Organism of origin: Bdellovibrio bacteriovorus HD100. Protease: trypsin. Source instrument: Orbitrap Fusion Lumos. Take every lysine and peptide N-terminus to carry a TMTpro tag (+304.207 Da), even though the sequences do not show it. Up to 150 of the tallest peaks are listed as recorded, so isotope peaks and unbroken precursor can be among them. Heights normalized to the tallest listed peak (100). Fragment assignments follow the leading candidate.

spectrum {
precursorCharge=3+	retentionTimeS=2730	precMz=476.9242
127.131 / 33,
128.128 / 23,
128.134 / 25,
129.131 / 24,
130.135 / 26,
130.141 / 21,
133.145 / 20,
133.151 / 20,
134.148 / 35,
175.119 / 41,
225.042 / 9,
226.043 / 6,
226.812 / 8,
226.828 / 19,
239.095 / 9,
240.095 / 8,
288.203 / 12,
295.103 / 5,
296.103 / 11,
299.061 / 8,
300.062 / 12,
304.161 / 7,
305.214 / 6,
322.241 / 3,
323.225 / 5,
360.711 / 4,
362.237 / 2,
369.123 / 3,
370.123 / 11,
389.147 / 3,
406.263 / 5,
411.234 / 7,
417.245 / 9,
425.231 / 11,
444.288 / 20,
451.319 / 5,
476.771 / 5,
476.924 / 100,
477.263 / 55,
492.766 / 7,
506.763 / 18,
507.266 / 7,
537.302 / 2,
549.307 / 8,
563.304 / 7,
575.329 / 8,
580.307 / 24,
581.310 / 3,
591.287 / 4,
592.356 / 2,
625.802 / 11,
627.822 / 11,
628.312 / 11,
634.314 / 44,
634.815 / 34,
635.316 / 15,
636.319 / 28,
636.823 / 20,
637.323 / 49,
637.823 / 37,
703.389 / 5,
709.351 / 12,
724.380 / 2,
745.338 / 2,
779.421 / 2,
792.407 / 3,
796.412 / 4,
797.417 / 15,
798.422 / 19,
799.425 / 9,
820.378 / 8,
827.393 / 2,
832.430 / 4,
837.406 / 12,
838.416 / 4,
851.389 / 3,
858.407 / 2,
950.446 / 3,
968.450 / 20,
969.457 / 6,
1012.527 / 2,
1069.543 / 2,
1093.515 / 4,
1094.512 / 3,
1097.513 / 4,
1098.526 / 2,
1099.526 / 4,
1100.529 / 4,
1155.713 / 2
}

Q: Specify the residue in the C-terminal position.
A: Arginine (R).

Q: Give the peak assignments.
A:
175.119,y1
304.161,y2
417.245,y3
580.307,y4
709.351,y5
837.406,y6
968.450,y7
592.356,b2
360.711,b3++
425.231,b4++
1012.527,b5
506.763,b5++
563.304,b6++
627.822,b7++
820.378,y6-NH3
950.446,y7-H2O
575.329,b2-NH3
703.389,b3-NH3
832.430,b4-NH3
476.924,prec+++
389.147,MQE internal
305.214,whole tag
127.131,reporter ion
128.128,reporter ion
128.134,reporter ion
129.131,reporter ion
130.135,reporter ion
130.141,reporter ion
133.145,reporter ion
133.151,reporter ion
134.148,reporter ion
477.263,prec+++ isotope
507.266,b5++ isotope
581.310,y4 isotope
838.416,y6 isotope
969.457,y7 isotope

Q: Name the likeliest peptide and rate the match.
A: RMQEYLER, probability 99%

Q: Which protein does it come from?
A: Protein-arginine deiminase C-terminal domain-containing protein (Bd1936, Q6MLS0), residues 354 to 361.